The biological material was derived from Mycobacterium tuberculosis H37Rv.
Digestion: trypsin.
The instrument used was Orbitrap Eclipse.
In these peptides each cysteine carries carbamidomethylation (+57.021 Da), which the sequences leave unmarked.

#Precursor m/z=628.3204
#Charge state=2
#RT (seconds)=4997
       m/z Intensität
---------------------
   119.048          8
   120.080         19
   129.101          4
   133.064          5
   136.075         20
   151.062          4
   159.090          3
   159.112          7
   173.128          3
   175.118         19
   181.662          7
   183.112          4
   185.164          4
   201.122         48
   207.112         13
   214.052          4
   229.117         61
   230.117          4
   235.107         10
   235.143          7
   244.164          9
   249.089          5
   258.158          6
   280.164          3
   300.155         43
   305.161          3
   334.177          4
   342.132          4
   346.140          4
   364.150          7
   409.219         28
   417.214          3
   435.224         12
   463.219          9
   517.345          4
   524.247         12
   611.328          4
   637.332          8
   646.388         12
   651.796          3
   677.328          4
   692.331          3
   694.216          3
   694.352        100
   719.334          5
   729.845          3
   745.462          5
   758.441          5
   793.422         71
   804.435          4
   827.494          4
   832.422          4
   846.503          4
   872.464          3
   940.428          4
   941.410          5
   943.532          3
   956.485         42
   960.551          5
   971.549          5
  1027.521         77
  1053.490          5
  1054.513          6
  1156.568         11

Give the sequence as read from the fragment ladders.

The precursor appears at m/z 628.3204 with charge 2+; its neutral mass is 1254.626 Da.

y series | from C-terminus | start H2O + H+ (19.018):
y1 175.118: +156.100 = R
y3 409.219: +234.101 = a gap that could be A + Y, or F + S, or H + P
y4 524.247: +115.028 = D
y5 637.332: +113.085 = L/I
y6 694.352: +57.020 = G
y7 793.422: +99.070 = V
y8 956.485: +163.063 = Y
y9 1027.521: +71.036 = A
y10 1156.568: +129.047 = E
Final y -> MH+: 99.07 = V

The b-ion series, read from the N-terminus, with a start of 1.007 (one proton):
b2 229.117: +228.110 = a gap that could be D + L/I, or E + V, or M + P
b3 300.155: +71.038 = A
b4 463.219: +163.064 = Y

Together the steps give VEAYVGLD[234.101]R, with each open stretch written as its mass. Mass does not tell L from I, so L stands for either.

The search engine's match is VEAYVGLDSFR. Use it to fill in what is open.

- SF: calculated 234.100, observed 234.101
Total: 1254.624 Da calculated, 1254.626 Da from the precursor.

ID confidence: 99%
Ions assigned:
F immonium	120.08
Y immonium	136.08
y1	175.12
a2	201.12
int AY-CO	207.11
b2	229.12
int AY	235.11
b3	300.16
y2-NH3	305.16
int AYV	334.18
int EAY-H2O	346.14
int EAY	364.15
y3	409.22
a4	435.22
b4	463.22
y4	524.25
y5	637.33
y6-NH3	677.33
y6	694.35
y7	793.42
y8	956.49
y9	1027.52
y10	1156.57
Further peaks fit a co-eluting peptide: TM[Oxidation]IQARPEDAGDVFNTVETIKR (4+), giving b2 249.09, y4 517.35, y5 646.39, y6 745.46, y7 846.50, y8 960.55